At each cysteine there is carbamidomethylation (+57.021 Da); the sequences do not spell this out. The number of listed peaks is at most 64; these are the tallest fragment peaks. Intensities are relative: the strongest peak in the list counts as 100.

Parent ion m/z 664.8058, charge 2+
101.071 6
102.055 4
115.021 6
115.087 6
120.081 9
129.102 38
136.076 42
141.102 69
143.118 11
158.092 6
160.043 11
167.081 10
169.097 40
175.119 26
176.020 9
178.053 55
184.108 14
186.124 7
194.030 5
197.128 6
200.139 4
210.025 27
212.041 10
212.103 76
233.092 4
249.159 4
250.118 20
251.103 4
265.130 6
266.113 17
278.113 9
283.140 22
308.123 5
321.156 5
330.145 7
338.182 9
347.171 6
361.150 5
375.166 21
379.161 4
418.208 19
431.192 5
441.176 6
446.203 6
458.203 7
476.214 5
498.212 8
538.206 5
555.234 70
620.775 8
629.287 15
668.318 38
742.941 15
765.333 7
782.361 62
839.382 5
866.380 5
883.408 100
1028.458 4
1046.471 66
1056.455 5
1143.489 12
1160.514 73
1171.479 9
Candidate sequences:
1) APNYTNLGCYR - high, 99%
Modifications: only the fixed ones; Monoisotopic mass: 1327.5979 Da; Mass error: -0.7 ppm; Bonds covered: 10 of 10; Residues the ladder does not order: none
Assignments:
| m/z | ion |
|---|---|
| 883.408 | y7 |
| 212.103 | internal PN |
| 1160.514 | y9 |
| 555.234 | y4 |
| 141.102 | a2 |
| 1046.471 | y8 |
| 782.361 | y6 |
| 136.076 | imm Y |
| 169.097 | b2 |
| 668.318 | y5 |
| 175.119 | y1 |
| 283.140 | b3 |
| 375.166 | internal PNY |
| 250.118 | internal NY-CO |
| 418.208 | a4 |
| 266.113 | b3-NH3 |
| 629.287 | y10++ |
| 184.108 | internal PN-CO |
| 1143.489 | y9-NH3 |
| 338.182 | y2 |
| 278.113 | internal NY |
| 620.775 | y10-NH3++ |
| 498.212 | y3 |
| 765.333 | y6-NH3 |
| 446.203 | b4 |
| 158.092 | y1-NH3 |
| 265.130 | b3-H2O |
| 866.380 | y7-NH3 |
| 538.206 | y4-NH3 |
| 476.214 | internal PNYT |
| 361.150 | internal NYT-H2O |
| 321.156 | y2-NH3 |
| 1028.458 | y8-H2O |
| 379.161 | internal NYT |

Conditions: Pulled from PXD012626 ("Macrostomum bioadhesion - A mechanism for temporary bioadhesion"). Species: Macrostomum lignano. Conditions of this sample: strain: DV1; material: adhesive footprints. Proteolysis was carried out with trypsin. Run on Q Exactive, fragmented with HCD.